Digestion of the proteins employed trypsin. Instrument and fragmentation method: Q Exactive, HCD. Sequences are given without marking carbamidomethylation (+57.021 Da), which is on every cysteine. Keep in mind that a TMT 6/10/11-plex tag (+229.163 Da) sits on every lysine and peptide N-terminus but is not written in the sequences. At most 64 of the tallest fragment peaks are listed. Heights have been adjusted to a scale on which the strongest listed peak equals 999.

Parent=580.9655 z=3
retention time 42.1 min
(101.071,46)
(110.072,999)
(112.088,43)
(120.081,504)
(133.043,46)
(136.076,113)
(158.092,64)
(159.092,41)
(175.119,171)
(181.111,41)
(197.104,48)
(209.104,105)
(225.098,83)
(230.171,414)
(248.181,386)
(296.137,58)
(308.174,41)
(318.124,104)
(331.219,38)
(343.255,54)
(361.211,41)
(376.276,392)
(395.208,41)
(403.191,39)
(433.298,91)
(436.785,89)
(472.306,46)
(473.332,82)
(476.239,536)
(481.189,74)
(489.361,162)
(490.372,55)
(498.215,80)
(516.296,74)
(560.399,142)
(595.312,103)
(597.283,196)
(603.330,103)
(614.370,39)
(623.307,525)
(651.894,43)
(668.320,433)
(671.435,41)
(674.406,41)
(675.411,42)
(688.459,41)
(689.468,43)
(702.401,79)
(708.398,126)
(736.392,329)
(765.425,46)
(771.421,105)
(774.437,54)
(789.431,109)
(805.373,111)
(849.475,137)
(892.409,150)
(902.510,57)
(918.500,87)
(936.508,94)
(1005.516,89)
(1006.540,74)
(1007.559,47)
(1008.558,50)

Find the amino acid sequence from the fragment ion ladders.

The precursor ion at m/z 580.9655 carries charge 3+, so its neutral mass is 1739.875 Da.

y series, C-terminal residue first, counted from water plus a proton (19.018):
y1 175.119: +156.101 = R
y3 498.215: +323.096 = perhaps C(+57.02) + Y (order unknown)
y4 597.283: +99.068 = V
y5 668.320: +71.037 = A
y6 805.373: +137.053 = H
y7 892.409: +87.036 = S
Step from the final y ion to the whole peptide (MH+): 848.47 = a gap, not read here

b ladder (N-terminus first), start = proton (1.007):
b1 361.211: +360.204 = M with the terminal +229.16
b2 476.239: +115.028 = D
b3 623.307: +147.068 = F
b4 736.392: +113.085 = L/I
b5 849.475: +113.083 = L/I
b6 936.508: +87.033 = S

Together the steps give MDFLLSHAV<323.096>R, with each open stretch written as its mass. Mass does not tell L from I, so L stands for either.

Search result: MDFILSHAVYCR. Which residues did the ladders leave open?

The gap of 323.096 is YC[+57.0215], calculated 323.094.
Total: 1739.869 Da calculated, 1739.875 Da from the precursor.

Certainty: 99%
Annotation:
175.119 → y(1)
498.215 → y(3)
597.283 → y(4)
668.320 → y(5)
805.373 → y(6)
403.191 → y(6)²⁺
892.409 → y(7)
361.211 → b(1)
476.239 → b(2)
623.307 → b(3)
736.392 → b(4)
849.475 → b(5)
936.508 → b(6)
158.092 → y(1)-NH3
318.124 → y(2)-NH3
481.189 → y(3)-NH3
918.500 → b(6)-H2O
595.312 → a(3)
708.398 → a(4)
181.111 → int. HA-CO
197.104 → int. SH-CO
209.104 → int. HA
225.098 → int. SH
296.137 → int. SHA
308.174 → int. HAV
110.072 → imm. H
112.088 → imm. R-NH3
120.081 → imm. F
133.043 → imm. C(cam)
136.076 → imm. Y
230.171 → whole tag